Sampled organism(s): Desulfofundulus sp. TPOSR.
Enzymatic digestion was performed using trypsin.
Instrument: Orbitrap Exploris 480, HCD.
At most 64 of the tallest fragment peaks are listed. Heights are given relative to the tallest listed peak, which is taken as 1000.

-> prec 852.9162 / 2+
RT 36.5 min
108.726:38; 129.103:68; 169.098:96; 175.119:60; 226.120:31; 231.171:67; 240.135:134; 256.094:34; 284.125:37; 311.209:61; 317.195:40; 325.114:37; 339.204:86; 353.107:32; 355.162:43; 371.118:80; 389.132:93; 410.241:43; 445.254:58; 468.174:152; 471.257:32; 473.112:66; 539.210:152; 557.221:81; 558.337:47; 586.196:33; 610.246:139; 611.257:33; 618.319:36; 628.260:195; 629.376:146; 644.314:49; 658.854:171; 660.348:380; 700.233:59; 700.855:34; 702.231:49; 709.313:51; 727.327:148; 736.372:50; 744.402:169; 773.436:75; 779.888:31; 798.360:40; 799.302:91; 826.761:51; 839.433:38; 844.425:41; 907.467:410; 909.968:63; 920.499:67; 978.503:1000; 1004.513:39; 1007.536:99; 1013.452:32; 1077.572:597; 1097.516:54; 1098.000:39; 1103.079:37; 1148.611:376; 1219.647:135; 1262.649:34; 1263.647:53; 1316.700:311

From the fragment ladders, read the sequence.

The precursor ion (m/z 852.9162, charge 2+) has a neutral mass of 1703.818 Da.

Reading the y ions from the C-terminus, with water plus a proton (19.018) as the start:
y1 175.119: +156.101 = R
y3 317.195: +142.076 = possibly A + A
y4 445.254: +128.059 = Q
y5 558.337: +113.083 = L/I
y6 629.376: +71.039 = A
y7 744.402: +115.026 = D
y8 907.467: +163.065 = Y
y9 978.503: +71.036 = A
y10 1077.572: +99.069 = V
y11 1148.611: +71.039 = A
y12 1219.647: +71.036 = A
y13 1316.700: +97.053 = P
Taking the last y ion from MH+ leaves 388.13 = residues left unassigned

b series, read from the N-terminus, starting from a proton (1.007):
b(n) 389.132: +388.125 = residues left unassigned
b(n) 557.221: +168.089 = maybe A + P; order not shown
b(n) 628.260: +71.039 = A
b(n) 727.327: +99.067 = V
b(n) 798.360: +71.033 = A

Reading, N- to C-terminus: <388.125>PAAVAYDALQ<142.076>R (unresolved stretches are given as masses). I and L are not distinguished.

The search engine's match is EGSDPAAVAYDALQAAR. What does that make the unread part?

388.125: EGSD, 388.123 by calculation
142.076: AA, 142.074 by calculation
Calculated mass 1703.811 Da; observed 1703.818 Da.

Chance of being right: 0.99
Annotation:
  169.098 int(PA)
  175.119 y1
  240.135 int(PAA)
  256.094 b3-H2O
  284.125 int(DPA)
  317.195 y3
  339.204 int(PAAV)
  355.162 int(DPAA)
  371.118 b4-H2O
  389.132 b4
  410.241 int(PAAVA)
  445.254 y4
  468.174 b5-H2O
  539.210 b6-H2O
  557.221 b6
  558.337 y5
  610.246 b7-H2O
  628.260 b7
  629.376 y6
  658.854 y13²⁺
  709.313 b8-H2O
  727.327 b8
  744.402 y7
  779.888 y16-NH3²⁺
  798.360 b9
  907.467 y8
  978.503 y9
  1077.572 y10
  1148.611 y11
  1219.647 y12
  1316.700 y13